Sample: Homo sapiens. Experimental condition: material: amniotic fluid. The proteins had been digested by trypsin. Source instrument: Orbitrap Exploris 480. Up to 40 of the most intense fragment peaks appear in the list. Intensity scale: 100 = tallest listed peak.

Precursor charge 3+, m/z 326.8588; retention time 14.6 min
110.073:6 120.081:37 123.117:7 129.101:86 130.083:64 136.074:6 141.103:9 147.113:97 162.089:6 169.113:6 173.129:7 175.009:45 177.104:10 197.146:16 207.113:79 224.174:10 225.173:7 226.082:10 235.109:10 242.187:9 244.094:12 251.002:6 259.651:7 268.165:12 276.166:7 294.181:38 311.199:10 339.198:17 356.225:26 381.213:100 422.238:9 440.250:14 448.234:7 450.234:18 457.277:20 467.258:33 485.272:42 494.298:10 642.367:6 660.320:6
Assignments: 147.11 y1 +K, 294.18 y2 +F, 381.21 y3 +S, 494.30 y4 +L, 242.19 b2 +KL, 356.23 b3 +N, 485.27 b4 +E, 129.10 y1-H2O, 224.17 b2-H2O, 467.26 b4-H2O, 457.28 a4, 207.11 internal SF-CO, 226.08 internal NE-H2O, 235.11 internal SF, 244.09 internal NE, 120.08 immonium F
Likeliest peptide: KLNELSFK
Confidence: 0.99
Lower-ranked matches: -
PTMs: none; Calculated monoisotopic mass: 977.5546 Da; Error: -0.0 ppm; Intensity explained: 67%; Cleavages seen: 6 of 7; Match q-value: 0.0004; Protein's organism: Homo sapiens; Order not shown by the fragments: K1-L2